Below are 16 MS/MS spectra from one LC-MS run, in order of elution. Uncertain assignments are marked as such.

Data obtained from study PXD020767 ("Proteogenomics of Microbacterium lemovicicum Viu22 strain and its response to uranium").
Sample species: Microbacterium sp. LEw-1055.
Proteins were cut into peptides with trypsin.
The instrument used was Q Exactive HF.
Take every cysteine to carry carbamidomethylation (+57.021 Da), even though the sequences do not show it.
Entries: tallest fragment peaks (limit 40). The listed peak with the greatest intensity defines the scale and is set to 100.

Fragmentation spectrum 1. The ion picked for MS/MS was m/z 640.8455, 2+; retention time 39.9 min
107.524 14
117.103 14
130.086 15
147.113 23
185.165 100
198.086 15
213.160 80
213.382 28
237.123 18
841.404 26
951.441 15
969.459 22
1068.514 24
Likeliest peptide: IVSSAATASAFQK, probability 0.60
Fragment matches:
107.524 14 unknown
117.103 14 unknown
130.086 15 y(1)-17
147.113 23 y(1)
185.165 100 a(2)
198.086 15 unknown
213.160 80 b(2)
213.382 28 unknown
237.123 18 unknown
841.404 26 unknown
951.441 15 unknown
969.459 22 unknown
1068.514 24 y(11)

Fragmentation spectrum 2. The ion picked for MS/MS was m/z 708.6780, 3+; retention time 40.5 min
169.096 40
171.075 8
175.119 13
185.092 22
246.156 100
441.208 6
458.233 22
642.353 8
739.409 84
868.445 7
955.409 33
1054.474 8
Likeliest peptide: STSTHPTENVTTEPALPDAR, probability 0.90
Molecular formula: C88H142N26O35
Fragment matches:
169.096 40 internal-PA
171.075 8 b(2)-18
175.119 13 y(1)
185.092 22 unknown
246.156 100 y(2)
441.208 6 y(4)-17
458.233 22 y(4)
642.353 8 y(6)
739.409 84 y(7)
868.445 7 y(8)
955.409 33 b(9)
1054.474 8 b(10)

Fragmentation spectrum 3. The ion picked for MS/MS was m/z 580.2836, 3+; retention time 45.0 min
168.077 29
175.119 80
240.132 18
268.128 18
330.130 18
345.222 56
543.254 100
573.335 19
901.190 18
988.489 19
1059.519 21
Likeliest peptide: RAAEDHAEEIEEALR, probability 0.90
Molecular formula: C71H115N23O28 | Protein match: Cell division protein FtsZ (ftsZ, A0A2T7WW93) | Residues: 77-91
Fragment matches:
168.077 29 unknown
175.119 80 y(1)
240.132 18 unknown
268.128 18 unknown
330.130 18 internal-AEE
345.222 56 unknown
543.254 100 b(5)
573.335 19 unknown
901.190 18 unknown
988.489 19 y(8)
1059.519 21 y(9)

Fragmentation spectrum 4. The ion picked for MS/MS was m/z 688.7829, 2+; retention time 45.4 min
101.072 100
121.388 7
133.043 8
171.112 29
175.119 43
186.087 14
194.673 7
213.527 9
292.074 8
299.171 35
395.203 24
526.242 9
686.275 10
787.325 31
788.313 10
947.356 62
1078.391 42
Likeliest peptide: LGQMCTCMGYR, probability 0.99
Molecular formula: C54H89N17O17S4
Fragment matches:
101.072 100 imm. Q
121.388 7 unknown
133.043 8 imm. C(cam)
171.112 29 b(2)
175.119 43 y(1)
186.087 14 internal-GQ
194.673 7 unknown
213.527 9 unknown
292.074 8 unknown
299.171 35 b(3)
395.203 24 y(3)
526.242 9 y(4)
686.275 10 y(5)
787.325 31 y(6)
788.313 10 unknown
947.356 62 y(7)
1078.391 42 y(8)

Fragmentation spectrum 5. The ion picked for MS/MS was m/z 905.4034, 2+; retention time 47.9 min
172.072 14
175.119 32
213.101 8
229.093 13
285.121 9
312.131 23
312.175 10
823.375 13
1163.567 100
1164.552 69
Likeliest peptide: NGGTMADPGSVSYNFHR, probability 0.90
Molecular formula: C76H112N24O26S
Fragment matches:
172.072 14 b(2)
175.119 32 y(1)
213.101 8 unknown
229.093 13 b(3)
285.121 9 unknown
312.131 23 b(4)-18
312.175 10 y(2)
823.375 13 y(6)
1163.567 100 y(10)
1164.552 69 unknown

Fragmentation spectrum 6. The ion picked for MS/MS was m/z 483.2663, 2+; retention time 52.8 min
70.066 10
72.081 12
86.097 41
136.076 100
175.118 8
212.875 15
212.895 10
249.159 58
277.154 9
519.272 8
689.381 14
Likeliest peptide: YLVAMNVR, probability 0.90
Molecular formula: C43H72N12O11S
Fragment matches:
70.066 10 unknown
72.081 12 imm. V
86.097 41 imm. L/I
136.076 100 imm. Y
175.118 8 y(1)
212.875 15 unknown
212.895 10 unknown
249.159 58 a(2)
277.154 9 b(2)
519.272 8 y(4)
689.381 14 y(6)

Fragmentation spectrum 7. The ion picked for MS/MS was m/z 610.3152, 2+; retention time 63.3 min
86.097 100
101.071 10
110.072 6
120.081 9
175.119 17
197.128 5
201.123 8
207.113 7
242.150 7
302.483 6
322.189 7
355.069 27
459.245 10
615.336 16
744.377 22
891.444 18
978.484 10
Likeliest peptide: GALSFEGVHFR, probability 0.99
Molecular formula: C56H82N16O15
Fragment matches:
86.097 100 imm. L/I
101.071 10 a(2)
110.072 6 imm. H
120.081 9 imm. F
175.119 17 y(1)
197.128 5 unknown
201.123 8 internal-LS
207.113 7 unknown
242.150 7 b(3)
302.483 6 unknown
322.189 7 y(2)
355.069 27 unknown
459.245 10 y(3)
615.336 16 y(5)
744.377 22 y(6)
891.444 18 y(7)
978.484 10 y(8)

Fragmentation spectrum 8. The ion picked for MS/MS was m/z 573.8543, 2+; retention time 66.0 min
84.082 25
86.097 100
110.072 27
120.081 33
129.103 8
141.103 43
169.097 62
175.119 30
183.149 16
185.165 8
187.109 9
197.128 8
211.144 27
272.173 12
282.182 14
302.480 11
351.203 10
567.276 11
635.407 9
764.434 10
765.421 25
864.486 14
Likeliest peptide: LGVIEHLLPR, probability 0.90
Molecular formula: C53H91N15O13 | Protein match: Phosphoglycerate kinase (pgk, A0A2T7WLM4) | Residues: 207-216
Fragment matches:
84.082 25 unknown
86.097 100 imm. L/I
110.072 27 imm. H
120.081 33 unknown
129.103 8 unknown
141.103 43 unknown
169.097 62 unknown
175.119 30 y(1)
183.149 16 unknown
185.165 8 unknown
187.109 9 unknown
197.128 8 unknown
211.144 27 unknown
272.173 12 y(2)
282.182 14 unknown
302.480 11 unknown
351.203 10 unknown
567.276 11 unknown
635.407 9 y(5)
764.434 10 y(6)
765.421 25 unknown
864.486 14 unknown
Likely interfering peptide: APLVVVSEGFK, charge 2, m/z 573.33; its peaks: 169.097 is b(2), 282.182 is b(3), 351.203 is y(3), 567.276 is y(5), 864.486 is y(8)

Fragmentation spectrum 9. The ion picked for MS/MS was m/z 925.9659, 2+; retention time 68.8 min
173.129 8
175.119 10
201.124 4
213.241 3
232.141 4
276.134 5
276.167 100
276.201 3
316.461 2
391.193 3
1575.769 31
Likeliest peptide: VTWGEWDLRIGFDTR, probability 0.90
Molecular formula: C85H123N23O24
Fragment matches:
173.129 8 a(2)
175.119 10 y(1)
201.124 4 b(2)
213.241 3 unknown
232.141 4 unknown
276.134 5 unknown
276.167 100 y(2)
276.201 3 unknown
316.461 2 unknown
391.193 3 y(3)
1575.769 31 b(13)

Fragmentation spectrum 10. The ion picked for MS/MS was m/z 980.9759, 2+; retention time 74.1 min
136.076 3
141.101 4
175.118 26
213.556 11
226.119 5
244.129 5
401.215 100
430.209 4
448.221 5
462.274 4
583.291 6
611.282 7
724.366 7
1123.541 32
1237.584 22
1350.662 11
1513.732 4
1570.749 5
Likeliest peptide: FDKGYINPYFVTDPER, probability 0.45 / FDKGYLNPYFVTDPER, probability 0.45
These differ only by I and L, which have the same mass.
Fragment matches under the best match:
136.076 3 imm. Y
141.101 4 unknown
175.118 26 y(1)
213.556 11 unknown
226.119 5 unknown
244.129 5 internal-DK
401.215 100 y(3)
430.209 4 b(4)-18
448.221 5 b(4)
462.274 4 internal-KGYI
583.291 6 a(5)
611.282 7 b(5)
724.366 7 b(6)
1123.541 32 y(9)
1237.584 22 y(10)
1350.662 11 y(11)
1513.732 4 y(12)
1570.749 5 y(13)

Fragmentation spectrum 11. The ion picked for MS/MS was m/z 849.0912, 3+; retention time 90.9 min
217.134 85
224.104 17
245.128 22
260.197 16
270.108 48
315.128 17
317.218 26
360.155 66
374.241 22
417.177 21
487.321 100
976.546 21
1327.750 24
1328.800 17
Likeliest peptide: AADGPFDETEANPVRPYIDLGGIK, probability 0.90
Molecular formula: C113H173N29O38
Fragment matches:
217.134 85 internal-PF-28
224.104 17 unknown
245.128 22 internal-PF
260.197 16 y(2)
270.108 48 internal-DGP
315.128 17 b(4)
317.218 26 y(3)
360.155 66 internal-PFD
374.241 22 y(4)
417.177 21 internal-DGPF
487.321 100 y(5)
976.546 21 unknown
1327.750 24 y(12)
1328.800 17 unknown

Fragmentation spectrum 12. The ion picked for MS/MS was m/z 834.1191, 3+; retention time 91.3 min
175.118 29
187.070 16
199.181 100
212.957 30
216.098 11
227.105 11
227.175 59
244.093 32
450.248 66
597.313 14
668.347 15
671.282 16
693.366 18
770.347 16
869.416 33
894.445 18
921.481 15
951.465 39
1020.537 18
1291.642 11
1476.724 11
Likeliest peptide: LILTNEVAGLGGAGDVVEVKDGFAR, probability 0.90
Molecular formula: C110H182N30O36
Fragment matches:
175.118 29 y(1)
187.070 16 unknown
199.181 100 a(2)
212.957 30 unknown
216.098 11 internal-TN
227.105 11 unknown
227.175 59 b(2)
244.093 32 internal-NE
450.248 66 y(4)
597.313 14 unknown
668.347 15 unknown
671.282 16 unknown
693.366 18 y(6)
770.347 16 unknown
869.416 33 unknown
894.445 18 unknown
921.481 15 y(8)
951.465 39 unknown
1020.537 18 y(9)
1291.642 11 y(12)
1476.724 11 y(15)
Likely interfering peptide: GFDHVDVVYESGEDGPEAFFQR, charge 3, m/z 834.04; its peaks: 597.313 is y(4), 668.347 is y(5), 770.347 is b(7), 869.416 is b(8), 894.445 is y(7), 951.465 is y(8)

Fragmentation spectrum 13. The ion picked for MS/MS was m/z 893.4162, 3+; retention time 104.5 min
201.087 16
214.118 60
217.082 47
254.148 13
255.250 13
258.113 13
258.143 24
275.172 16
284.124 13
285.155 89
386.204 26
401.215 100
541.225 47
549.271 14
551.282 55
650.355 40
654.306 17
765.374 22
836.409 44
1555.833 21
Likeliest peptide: TDTSSPAPADQEISAEEIADVFEQK, probability 0.90
Molecular formula: C113H176N28O47
Fragment matches:
201.087 16 unknown
214.118 60 unknown
217.082 47 b(2)
254.148 13 unknown
255.250 13 unknown
258.113 13 unknown
258.143 24 y(2)-17
275.172 16 y(2)
284.124 13 internal-PAD
285.155 89 unknown
386.204 26 y(3)-18
401.215 100 unknown
541.225 47 internal-PADQE
549.271 14 unknown
551.282 55 y(4)
650.355 40 y(5)
654.306 17 internal-PADQEI
765.374 22 y(6)
836.409 44 y(7)
1555.833 21 unknown

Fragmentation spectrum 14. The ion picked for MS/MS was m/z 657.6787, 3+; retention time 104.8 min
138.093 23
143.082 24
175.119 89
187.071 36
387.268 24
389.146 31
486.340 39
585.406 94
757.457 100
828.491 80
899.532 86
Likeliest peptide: AAMDALEAGELAAGDVVVIR, probability 0.90
Molecular formula: C84H143N23O29S
Fragment matches:
138.093 23 unknown
143.082 24 b(2)
175.119 89 y(1)
187.071 36 internal-DA
387.268 24 y(3)
389.146 31 b(4)
486.340 39 y(4)
585.406 94 y(5)
757.457 100 y(7)
828.491 80 y(8)
899.532 86 y(9)

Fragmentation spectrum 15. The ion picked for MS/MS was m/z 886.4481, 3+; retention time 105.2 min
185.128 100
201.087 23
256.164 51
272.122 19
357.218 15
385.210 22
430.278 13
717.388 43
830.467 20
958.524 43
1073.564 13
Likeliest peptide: IAAEITDEELRDEVDGALSAEAALR, probability 0.90
Molecular formula: C111H185N31O44
Fragment matches:
185.128 100 b(2)
201.087 23 internal-AE
256.164 51 b(3)
272.122 19 internal-AAE
357.218 15 unknown
385.210 22 b(4)
430.278 13 y(4)
717.388 43 y(7)
830.467 20 y(8)
958.524 43 y(10)
1073.564 13 y(11)

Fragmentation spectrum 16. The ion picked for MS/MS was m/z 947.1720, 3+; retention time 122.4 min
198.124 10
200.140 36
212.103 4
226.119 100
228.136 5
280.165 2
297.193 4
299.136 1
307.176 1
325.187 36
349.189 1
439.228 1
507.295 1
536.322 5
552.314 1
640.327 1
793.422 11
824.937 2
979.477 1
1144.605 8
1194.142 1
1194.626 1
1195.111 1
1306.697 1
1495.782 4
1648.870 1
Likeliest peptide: NIPQVPNSLLDSLEALRADQEFLTR, probability 0.90
Molecular formula: C124H203N35O41
Fragment matches:
198.124 10 internal-PQ-28
200.140 36 a(2)
212.103 4 internal-PN
226.119 100 internal-PQ
228.136 5 b(2)
280.165 2 unknown
297.193 4 a(3)
299.136 1 internal-PNS
307.176 1 b(3)-18
325.187 36 b(3)
349.189 1 unknown
439.228 1 internal-QVPN
507.295 1 unknown
536.322 5 y(4)
552.314 1 b(5)
640.327 1 internal-PNSLLD
793.422 11 y(6)
824.937 2 y(14)(2+)
979.477 1 y(8)
1144.605 8 y(20)(2+)
1194.142 1 y(21)(2+)
1194.626 1 unknown
1195.111 1 unknown
1306.697 1 y(23)(2+)
1495.782 4 unknown
1648.870 1 y(14)